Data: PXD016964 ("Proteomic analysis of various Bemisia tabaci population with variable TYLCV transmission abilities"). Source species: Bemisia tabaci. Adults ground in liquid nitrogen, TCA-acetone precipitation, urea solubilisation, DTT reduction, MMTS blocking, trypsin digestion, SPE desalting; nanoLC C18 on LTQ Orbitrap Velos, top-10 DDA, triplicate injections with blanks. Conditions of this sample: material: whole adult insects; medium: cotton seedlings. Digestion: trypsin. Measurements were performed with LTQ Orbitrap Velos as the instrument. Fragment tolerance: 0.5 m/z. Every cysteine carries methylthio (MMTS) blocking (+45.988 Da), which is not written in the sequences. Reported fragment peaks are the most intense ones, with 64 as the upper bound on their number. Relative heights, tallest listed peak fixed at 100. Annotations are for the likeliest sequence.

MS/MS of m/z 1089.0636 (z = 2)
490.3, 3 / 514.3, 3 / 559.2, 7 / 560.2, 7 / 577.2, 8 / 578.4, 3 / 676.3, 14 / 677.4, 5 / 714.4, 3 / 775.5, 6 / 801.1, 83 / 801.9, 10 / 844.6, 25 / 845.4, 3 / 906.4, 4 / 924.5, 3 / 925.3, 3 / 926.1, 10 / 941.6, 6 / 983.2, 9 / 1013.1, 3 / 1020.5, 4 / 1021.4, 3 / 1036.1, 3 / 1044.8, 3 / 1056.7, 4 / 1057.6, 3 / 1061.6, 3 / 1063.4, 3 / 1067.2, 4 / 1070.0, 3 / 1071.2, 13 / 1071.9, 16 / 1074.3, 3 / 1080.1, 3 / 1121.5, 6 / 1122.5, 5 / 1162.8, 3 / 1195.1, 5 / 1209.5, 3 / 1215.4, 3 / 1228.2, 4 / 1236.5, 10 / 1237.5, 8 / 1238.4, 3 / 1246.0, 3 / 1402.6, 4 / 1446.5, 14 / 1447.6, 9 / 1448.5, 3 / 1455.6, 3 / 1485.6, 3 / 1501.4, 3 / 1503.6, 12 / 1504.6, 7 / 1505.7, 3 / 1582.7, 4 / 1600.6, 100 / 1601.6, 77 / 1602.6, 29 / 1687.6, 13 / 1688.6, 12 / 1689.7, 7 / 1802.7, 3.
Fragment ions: b4 (490.3), b5-H2O (559.2), b5-NH3 (560.2), b5 (577.2), b5 isotope (578.4), y6 (676.3), y6 isotope (677.4), b7-NH3 (714.4), y7 (775.5), y15²⁺ (801.1), y16²⁺ (844.6), y8 (906.4), b9-NH3 (924.5), y17²⁺ (926.1), b9 (941.6), y18²⁺ (983.2), y9 (1020.5), y9 isotope (1021.4), precursor-H2O²⁺ (1080.1), y10 (1121.5), y10 isotope (1122.5), y11 (1236.5), y11 isotope (1237.5), b13 (1402.6), y13 (1446.5), y13 isotope (1447.6), y14-H2O (1485.6), y14 (1503.6), y14 isotope (1504.6), y15-H2O (1582.7), y15 (1600.6), y15 isotope (1601.6), y16 (1687.6), y16 isotope (1688.6), b17 (1802.7)
Putative peptide: VLNYSPGPIDTNMVSTLLDK
Probability correct: 0.99
Molecular formula: C96H157N23O32S
Theoretical neutral mass: 2176.1086 Da
Matched intensity: 76%
Protein: Sepiapterin reductase (BEMITA_LOCUS7592, A0A9P0F244)
Taxon: Bemisia tabaci
Precursor neutral mass: 2176.113 Da
Order not fixed by the main ion series: V1-L2, P8-I9, S15-L17, L18-K20